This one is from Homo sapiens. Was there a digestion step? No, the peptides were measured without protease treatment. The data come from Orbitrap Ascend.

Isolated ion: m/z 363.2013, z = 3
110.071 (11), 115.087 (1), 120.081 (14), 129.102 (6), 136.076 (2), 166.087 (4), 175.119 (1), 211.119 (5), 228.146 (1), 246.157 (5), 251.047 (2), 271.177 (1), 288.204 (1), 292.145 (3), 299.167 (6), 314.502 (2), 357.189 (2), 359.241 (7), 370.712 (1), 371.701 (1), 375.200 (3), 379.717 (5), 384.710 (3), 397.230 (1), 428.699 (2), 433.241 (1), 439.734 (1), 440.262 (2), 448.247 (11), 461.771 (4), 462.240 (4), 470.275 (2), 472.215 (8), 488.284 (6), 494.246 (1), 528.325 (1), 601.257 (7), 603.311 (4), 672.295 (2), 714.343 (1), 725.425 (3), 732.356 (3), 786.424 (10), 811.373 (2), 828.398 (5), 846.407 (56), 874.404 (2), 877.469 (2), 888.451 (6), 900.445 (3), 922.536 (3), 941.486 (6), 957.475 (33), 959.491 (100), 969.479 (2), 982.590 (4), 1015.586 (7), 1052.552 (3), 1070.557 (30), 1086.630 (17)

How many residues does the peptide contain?
Residue count: 9.

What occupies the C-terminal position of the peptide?
Leucine or isoleucine (L/I).

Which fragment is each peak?
y2 +RL (288.204), y3 +A (359.241), y4 +E (488.284), y5 +D (603.311), y6 +E (732.356), y7 +R (888.451), y8 +A (959.491), y2-17 (271.177), y4-18 (470.275), y6-18 (714.343), y8-18 (941.486), b5-17^2 (292.145), internal ARE (357.189), internal ARED (472.215)

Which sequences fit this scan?
KAREDEARL (prob. 0.99)

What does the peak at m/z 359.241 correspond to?
Peak m/z 359.241 -> y3: the last 3 residues (ARL), charge 1+.

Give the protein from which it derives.
Na(+)/H(+) exchange regulatory cofactor NHE-RF2 (NHERF2, Q15599), residues 217 to 225.

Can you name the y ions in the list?
y2, y3, y4, y5, y6, y7 and y8.

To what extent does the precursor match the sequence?
Computed m/z 363.2000, giving +3.6 ppm error.